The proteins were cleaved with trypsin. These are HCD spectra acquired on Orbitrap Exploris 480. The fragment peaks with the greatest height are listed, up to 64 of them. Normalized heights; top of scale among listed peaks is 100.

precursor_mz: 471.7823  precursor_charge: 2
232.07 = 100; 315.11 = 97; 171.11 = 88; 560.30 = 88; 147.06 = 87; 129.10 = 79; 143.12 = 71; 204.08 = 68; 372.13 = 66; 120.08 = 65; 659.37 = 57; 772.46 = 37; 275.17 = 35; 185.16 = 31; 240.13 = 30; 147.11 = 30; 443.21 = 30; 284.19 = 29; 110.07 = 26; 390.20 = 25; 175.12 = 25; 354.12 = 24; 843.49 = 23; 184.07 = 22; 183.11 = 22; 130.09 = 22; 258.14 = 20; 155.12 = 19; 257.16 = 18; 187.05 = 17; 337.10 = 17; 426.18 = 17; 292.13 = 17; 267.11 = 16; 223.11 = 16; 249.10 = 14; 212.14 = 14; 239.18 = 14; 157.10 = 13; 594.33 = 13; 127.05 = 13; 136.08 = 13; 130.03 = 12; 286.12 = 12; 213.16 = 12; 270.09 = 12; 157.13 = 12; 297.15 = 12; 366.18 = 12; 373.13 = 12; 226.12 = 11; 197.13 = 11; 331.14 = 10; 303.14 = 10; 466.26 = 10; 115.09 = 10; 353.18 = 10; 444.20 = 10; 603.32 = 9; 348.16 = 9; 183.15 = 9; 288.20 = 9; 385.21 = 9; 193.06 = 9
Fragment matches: 147.11 = y(1) +K | 275.17 = y(2) +Q | 390.20 = y(3) +D | 560.30 = y(5) +GI | 659.37 = y(6) +V | 772.46 = y(7) +L | 843.49 = y(8) +A | 171.11 = b(2) +VA | 284.19 = b(3) +L | 129.10 = y(1)-H2O | 130.09 = y(1)-NH3 | 257.16 = y(2)-H2O | 258.14 = y(2)-NH3 | 143.12 = a(2) | 385.21 = int VGID
Putative peptide: VALVGIDQK
Conf.: 99%
Other possibilities: none in contention
Mods: none | Calculated mass: 941.5546 Da | Error: -4.8 ppm | Matched intensity: 36% | Cleavages seen: 7 of 8 | Observed mass: 941.550 Da